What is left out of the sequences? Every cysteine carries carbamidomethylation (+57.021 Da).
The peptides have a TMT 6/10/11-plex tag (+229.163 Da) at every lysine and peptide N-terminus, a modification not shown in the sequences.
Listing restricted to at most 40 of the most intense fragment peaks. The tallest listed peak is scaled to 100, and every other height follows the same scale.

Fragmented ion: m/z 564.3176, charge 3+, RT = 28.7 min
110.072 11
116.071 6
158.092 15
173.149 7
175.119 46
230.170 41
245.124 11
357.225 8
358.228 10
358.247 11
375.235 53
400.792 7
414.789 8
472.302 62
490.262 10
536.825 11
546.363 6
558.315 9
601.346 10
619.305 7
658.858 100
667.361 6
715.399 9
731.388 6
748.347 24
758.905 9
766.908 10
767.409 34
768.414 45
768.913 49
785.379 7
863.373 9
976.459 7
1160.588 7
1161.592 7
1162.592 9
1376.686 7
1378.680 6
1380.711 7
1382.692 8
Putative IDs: {"QKIDEEDLSR": "99%"}
Modified residues: only the fixed ones | Molecular formula: C66[13C]8H125N17[15N]2O25 | Mass error: +0.4 ppm | Share of listed intensity explained: 65% | Bonds covered: 9 of 9 | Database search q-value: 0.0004 | Measured neutral mass: 1689.931 Da | Order taken from the database: none
Annotated peaks: b7++ 658.858 | b4++ 472.302 | y3 375.235 | y1 175.119 | whole tag 230.170 | y6 748.347 | y1-NH3 158.092 | b2++ 358.247 | b5++ 536.825 | y2-NH3 245.124 | b6++ 601.346 | b1 358.228 | y4 490.262 | b8++ 715.399 | p-H2O+++ 558.315 | y7 863.373 | b3++ 414.789 | y3-H2O 357.225 | y8 976.459 | y5 619.305 | y9++ 667.361

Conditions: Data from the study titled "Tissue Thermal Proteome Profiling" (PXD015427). The specimen is from Rattus norvegicus. enzyme=trypsin. Spectra were acquired by HCD fragmentation; the instrument was Q Exactive.